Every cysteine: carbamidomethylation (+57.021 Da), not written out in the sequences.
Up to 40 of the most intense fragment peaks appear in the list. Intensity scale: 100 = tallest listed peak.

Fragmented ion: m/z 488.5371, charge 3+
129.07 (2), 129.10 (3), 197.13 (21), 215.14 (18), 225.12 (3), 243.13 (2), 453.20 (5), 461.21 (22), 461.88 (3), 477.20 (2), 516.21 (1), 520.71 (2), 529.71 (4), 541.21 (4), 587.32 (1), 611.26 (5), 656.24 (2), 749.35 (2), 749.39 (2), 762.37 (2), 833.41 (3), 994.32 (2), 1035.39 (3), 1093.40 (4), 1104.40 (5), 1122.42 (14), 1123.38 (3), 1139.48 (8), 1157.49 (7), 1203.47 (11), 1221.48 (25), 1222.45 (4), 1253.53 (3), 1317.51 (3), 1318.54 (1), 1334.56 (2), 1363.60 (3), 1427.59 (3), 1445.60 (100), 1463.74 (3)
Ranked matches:
1. EIVSDLIDSCM[Oxidation]K with a calcium ion in place of two protons (+37.947 Da) (unlocalised) (confidence 90%)
Annotated peaks:
129.07 2 none
129.10 3 y(1)-H2O
197.13 21 none
215.14 18 a(2)
225.12 3 b(2)-H2O
243.13 2 b(2)
453.20 5 none
461.21 22 none
461.88 3 none
477.20 2 none
516.21 1 none
520.71 2 none
529.71 4 none
541.21 4 y(4)
587.32 1 none
611.26 5 none
656.24 2 none
749.35 2 none
749.39 2 none
762.37 2 none
833.41 3 none
994.32 2 none
1035.39 3 y(8)
1093.40 4 none
1104.40 5 y(9)-H2O
1122.42 14 y(9)
1123.38 3 none
1139.48 8 none
1157.49 7 y(10)-CH4SO
1203.47 11 y(10)-H2O
1221.48 25 y(10)
1222.45 4 none
1253.53 3 none
1317.51 3 b(11)
1318.54 1 none
1334.56 2 y(11)
1363.60 3 none
1427.59 3 none
1445.60 100 none
1463.74 3 none

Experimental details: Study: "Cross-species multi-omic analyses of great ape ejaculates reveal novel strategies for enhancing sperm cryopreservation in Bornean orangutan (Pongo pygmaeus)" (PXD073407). The study covers Pan troglodytes and Pongo pygmaeus. The sample: material: sperm cells. Protein cleavage by trypsin. Acquisition instrument: Orbitrap Fusion.